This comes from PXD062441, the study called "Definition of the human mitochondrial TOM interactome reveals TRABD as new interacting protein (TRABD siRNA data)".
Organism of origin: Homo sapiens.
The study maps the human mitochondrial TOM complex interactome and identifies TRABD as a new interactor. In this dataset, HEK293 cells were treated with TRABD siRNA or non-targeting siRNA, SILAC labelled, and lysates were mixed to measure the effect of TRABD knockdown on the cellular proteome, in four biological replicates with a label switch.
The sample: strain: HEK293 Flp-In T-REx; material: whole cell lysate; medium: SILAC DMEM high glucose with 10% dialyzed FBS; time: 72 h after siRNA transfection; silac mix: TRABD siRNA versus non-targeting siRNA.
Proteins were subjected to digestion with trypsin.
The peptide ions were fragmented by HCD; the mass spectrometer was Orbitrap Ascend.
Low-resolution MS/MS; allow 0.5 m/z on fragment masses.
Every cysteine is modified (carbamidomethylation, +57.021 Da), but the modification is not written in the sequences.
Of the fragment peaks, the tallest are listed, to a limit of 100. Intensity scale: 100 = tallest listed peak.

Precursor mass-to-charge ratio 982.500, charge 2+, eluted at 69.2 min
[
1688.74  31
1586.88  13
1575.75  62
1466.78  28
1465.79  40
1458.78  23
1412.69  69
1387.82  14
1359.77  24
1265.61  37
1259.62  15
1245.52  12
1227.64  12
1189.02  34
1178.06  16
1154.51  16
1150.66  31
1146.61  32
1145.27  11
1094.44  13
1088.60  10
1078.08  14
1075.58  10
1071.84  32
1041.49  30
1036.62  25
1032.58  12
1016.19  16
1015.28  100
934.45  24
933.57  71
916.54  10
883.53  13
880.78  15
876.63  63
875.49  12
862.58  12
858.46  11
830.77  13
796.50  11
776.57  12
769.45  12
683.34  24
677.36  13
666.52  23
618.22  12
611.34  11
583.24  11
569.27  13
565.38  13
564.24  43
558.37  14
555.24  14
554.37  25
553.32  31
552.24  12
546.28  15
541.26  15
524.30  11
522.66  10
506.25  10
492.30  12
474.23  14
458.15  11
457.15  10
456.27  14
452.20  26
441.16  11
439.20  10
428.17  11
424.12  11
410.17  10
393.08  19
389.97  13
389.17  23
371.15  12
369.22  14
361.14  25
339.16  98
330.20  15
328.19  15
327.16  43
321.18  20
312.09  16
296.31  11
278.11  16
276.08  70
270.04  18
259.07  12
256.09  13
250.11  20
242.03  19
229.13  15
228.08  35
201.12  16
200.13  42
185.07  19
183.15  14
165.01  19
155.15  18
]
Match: FQIYFDNCPLLTIPGR[Label:13C(6)15N(4)], probability 0.99
Molecular formula: C85[13C]6H136N18[15N]4O24S; Calculated mass: 1962.9901 Da; Intensity explained: 33%; Cleavages seen: 13 of 15; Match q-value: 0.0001; From protein: ATP-dependent RNA helicase DHX15 (DHX15, O43143); Neutral mass: 1962.985 Da; Order not fixed by the main ion series: F1-Q2, P9-L10
Interpreted peaks: 185.07 (y1); 242.03 (y2); 259.07 (b2-NH3); 276.08 (b2); 321.18 (y3-H2O); 339.16 (y3); 361.14 (a3); 371.15 (b3-H2O); 389.17 (b3); 452.20 (y4); 524.30 (a4); 552.24 (b4); 553.32 (y5); 666.52 (y6); 858.46 (y8-H2O); 876.63 (y8); 1036.62 (y9); 1150.66 (y10); 1265.61 (y11); 1412.69 (y12); 1575.75 (y13); 1688.74 (y14)